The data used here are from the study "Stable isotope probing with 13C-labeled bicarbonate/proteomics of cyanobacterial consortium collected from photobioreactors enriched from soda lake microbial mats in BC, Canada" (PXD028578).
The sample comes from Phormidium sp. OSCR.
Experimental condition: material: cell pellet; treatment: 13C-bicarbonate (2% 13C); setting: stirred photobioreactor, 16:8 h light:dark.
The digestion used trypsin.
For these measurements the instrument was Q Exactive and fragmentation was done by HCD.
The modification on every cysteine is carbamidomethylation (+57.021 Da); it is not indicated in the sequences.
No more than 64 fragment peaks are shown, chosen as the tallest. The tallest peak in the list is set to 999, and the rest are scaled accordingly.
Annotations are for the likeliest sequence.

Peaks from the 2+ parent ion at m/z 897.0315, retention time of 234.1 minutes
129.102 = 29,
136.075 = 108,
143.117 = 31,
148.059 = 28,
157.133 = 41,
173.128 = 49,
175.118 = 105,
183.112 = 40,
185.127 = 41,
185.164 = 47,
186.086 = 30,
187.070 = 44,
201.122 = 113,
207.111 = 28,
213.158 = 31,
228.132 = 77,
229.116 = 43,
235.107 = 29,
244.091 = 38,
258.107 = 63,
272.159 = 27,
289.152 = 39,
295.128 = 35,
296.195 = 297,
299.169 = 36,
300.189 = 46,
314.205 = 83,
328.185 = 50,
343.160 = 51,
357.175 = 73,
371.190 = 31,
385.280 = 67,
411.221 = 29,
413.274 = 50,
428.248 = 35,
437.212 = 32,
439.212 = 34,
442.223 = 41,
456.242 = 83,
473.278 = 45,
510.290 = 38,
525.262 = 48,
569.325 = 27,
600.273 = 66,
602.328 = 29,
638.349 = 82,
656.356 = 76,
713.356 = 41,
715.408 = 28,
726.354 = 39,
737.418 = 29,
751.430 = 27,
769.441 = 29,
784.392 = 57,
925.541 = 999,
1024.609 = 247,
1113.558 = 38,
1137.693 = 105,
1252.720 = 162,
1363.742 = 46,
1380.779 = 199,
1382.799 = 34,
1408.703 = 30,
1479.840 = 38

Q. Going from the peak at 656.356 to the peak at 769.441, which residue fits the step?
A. Difference 113.085, in line with leucine or isoleucine (L/I) (residue mass 113.084).

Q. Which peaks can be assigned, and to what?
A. {"y1 +R": 175.12, "y4 +QVA": 473.28, "y5 +E": 602.33, "y6 +L": 715.41, "y8 +PI": 925.54, "y9 +V": 1024.61, "y10 +L": 1137.69, "y11 +D": 1252.72, "y12 +Q": 1380.78, "y13 +V": 1479.84, "b2 +IS": 201.12, "b3 +L": 314.21, "b4 +V": 413.27, "b6 +QD": 656.36, "b7 +L": 769.44, "y12-NH3": 1363.74, "b2-H2O": 183.11, "b3-H2O": 296.20, "b6-H2O": 638.35, "b7-H2O": 751.43, "a2": 173.13, "a4": 385.28, "internal-LV-CO": 185.16, "internal-LV": 213.16, "internal-VQ": 228.13, "internal-DL": 229.12, "internal-QD": 244.09, "internal-EQ": 258.11, "internal-QVA": 299.17, "internal-SLV": 300.19, "internal-DLV": 328.19, "internal-VQD": 343.16, "internal-QDL": 357.18, "internal-LEQ": 371.19, "internal-SLVQ": 428.25, "internal-LVQD": 456.24}

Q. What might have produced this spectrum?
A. ISLVQDLVPILEQVAR - secure

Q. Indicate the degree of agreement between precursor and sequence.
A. Theory gives m/z 897.0302; the error is then +1.5 ppm.

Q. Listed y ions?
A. y1, y4, y5, y6, y8, y9, y10, y11, y12 and y13.

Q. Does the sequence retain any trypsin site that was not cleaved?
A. No.